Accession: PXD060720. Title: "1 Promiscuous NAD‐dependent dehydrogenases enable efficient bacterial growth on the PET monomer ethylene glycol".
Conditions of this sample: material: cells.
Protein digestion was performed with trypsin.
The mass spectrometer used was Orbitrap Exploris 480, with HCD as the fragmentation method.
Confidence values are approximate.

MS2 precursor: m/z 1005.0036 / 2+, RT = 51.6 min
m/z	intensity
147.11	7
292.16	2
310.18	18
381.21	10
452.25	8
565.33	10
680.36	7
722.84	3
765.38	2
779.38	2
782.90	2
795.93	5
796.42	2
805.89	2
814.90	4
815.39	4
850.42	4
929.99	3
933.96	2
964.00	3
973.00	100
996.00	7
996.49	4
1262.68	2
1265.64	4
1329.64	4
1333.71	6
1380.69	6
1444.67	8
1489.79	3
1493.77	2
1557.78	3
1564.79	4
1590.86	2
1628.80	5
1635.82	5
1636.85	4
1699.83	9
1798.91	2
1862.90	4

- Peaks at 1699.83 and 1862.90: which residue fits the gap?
  The residue mass of tyrosine (Y) is 163.06, which matches the gap of 163.07.

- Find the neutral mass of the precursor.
  It comes to 2007.993 Da, via (m/z − 1.00728) × 2.

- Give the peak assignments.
  310.18,y2
381.21,y3
452.25,y4
565.33,y5
680.36,y6
1262.68,y11
1333.71,y12
1489.79,y14
1590.86,y15
795.93,y15^2
933.96,y17^2
1329.64,b13
1444.67,b14
722.84,b14^2
1557.78,b15
779.38,b15^2
1628.80,b16
814.90,b16^2
1699.83,b17
850.42,b17^2
1862.90,b18
1265.64,b13-CH4SO
1564.79,b16-CH4SO
805.89,b16-H2O^2
1635.82,b17-CH4SO
973.00,precursor-CH4SO^2
996.00,precursor-H2O^2
996.49,precursor-NH3^2

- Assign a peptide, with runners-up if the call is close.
  AAM[Oxidation]ETGVATRPLDDIAAYK 0.99

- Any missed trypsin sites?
  Zero missed sites.